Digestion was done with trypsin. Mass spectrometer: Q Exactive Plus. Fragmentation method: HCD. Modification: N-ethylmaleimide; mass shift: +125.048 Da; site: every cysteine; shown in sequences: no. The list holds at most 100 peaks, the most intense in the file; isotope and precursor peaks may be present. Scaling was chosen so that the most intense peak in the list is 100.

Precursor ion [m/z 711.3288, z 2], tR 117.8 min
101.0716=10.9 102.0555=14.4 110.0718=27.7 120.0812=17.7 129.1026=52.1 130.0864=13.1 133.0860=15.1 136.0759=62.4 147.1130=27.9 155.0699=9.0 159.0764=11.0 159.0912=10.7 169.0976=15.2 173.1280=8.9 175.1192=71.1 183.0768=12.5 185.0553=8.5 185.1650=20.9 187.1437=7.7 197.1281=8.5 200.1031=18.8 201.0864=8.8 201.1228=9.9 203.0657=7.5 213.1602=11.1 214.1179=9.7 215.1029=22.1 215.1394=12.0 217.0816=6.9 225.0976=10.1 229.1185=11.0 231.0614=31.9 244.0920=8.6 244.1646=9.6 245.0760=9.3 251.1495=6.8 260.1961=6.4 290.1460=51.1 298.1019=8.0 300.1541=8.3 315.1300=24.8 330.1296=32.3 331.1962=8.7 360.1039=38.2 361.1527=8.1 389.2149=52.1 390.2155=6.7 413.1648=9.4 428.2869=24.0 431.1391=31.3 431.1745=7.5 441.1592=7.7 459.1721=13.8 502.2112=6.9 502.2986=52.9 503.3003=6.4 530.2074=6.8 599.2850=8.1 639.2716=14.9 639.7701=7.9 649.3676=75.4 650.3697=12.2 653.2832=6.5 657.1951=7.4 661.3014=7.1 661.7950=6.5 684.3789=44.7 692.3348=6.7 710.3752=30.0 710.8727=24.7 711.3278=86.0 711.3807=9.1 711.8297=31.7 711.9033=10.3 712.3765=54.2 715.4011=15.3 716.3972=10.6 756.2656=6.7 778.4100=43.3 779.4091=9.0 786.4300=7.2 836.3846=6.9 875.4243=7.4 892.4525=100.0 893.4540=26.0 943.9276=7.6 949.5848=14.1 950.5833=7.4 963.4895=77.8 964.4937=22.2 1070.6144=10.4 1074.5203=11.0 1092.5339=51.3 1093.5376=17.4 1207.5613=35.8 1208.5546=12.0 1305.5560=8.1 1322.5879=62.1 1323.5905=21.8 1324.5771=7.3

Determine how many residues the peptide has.
12 residues in total.

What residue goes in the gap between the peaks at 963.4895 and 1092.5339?
Gap of 129.0444 observed, consistent with residue mass 129.0426 for glutamate (E).

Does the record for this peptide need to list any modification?
Yes, the peptide bears deamidation on N2.

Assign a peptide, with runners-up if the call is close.
VN(deam)DEANEFLVDR, probability 0.99

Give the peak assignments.
  102.0555 immonium E
  120.0812 immonium F
  175.1192 y1
  183.0768 EA-H2O internal
  185.1650 LV-CO internal
  201.0864 EA internal
  203.0657 N(deam)D-CO internal
  213.1602 LV internal
  215.1029 b2
  217.0816 DE-CO internal
  231.0614 N(deam)D internal
  244.0920 NE internal
  245.0760 DE internal
  290.1460 y2
  315.1300 EAN internal
  330.1296 b3
  360.1039 N(deam)DE internal
  389.2149 y3
  390.2155 y3 13C
  431.1391 N(deam)DEA internal
  431.1745 a4
  441.1592 b4-H2O
  459.1721 b4
  502.2112 a5
  502.2986 y4
  503.3003 y4 13C
  530.2074 b5
  649.3676 y5
  650.3697 y5 13C
  653.2832 y11-NH3 2+
  661.7950 y11 2+
  711.3278 precursor 2+
  711.8297 precursor 2+ 13C
  756.2656 b7-NH3
  778.4100 y6
  779.4091 y6 13C
  875.4243 y7-NH3
  892.4525 y7
  893.4540 y7 13C
  963.4895 y8
  964.4937 y8 13C
  1074.5203 y9-H2O
  1092.5339 y9
  1093.5376 y9 13C
  1207.5613 y10
  1208.5546 y10 13C
  1305.5560 y11-NH3
  1322.5879 y11
  1323.5905 y11 13C